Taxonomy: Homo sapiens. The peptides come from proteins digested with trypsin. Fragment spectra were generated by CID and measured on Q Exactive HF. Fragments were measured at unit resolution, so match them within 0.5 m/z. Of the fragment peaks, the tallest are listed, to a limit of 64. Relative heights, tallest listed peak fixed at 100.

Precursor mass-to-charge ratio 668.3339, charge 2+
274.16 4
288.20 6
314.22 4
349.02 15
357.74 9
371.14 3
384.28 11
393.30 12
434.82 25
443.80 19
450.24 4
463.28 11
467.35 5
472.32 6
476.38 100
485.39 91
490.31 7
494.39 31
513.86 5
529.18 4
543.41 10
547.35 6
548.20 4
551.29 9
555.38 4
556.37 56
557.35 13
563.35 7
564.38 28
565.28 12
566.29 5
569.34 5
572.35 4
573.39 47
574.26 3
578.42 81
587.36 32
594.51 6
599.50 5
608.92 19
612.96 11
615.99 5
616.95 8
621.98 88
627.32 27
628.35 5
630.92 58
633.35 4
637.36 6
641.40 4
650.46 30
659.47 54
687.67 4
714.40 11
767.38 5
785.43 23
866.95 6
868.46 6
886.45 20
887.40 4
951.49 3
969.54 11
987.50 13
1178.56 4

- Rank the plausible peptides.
  (tmtpro)-NAHSATTWSG
How sure: almost certain, 99%

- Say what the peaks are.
  y_3 = 349.02, y_4 = 450.24, y_5 = 551.29, b_2 = 490.31, b_3 = 627.32, b_4 = 714.40, b_5 = 785.43, b_5^2+ = 393.30, b_6 = 886.45, b_6^2+ = 443.80, b_7 = 987.50, b_7^2+ = 494.39, b_8^2+ = 587.36, b_9^2+ = 630.92, b_2-18 = 472.32, b_5-18 = 767.38, b_6-18 = 868.46, b_7-18 = 969.54, precursor-18^2+ = 659.47, b_3 isotope = 628.35, b_6 isotope = 887.40

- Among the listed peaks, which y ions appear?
  y3, y4 and y5.

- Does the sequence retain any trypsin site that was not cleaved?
  Zero.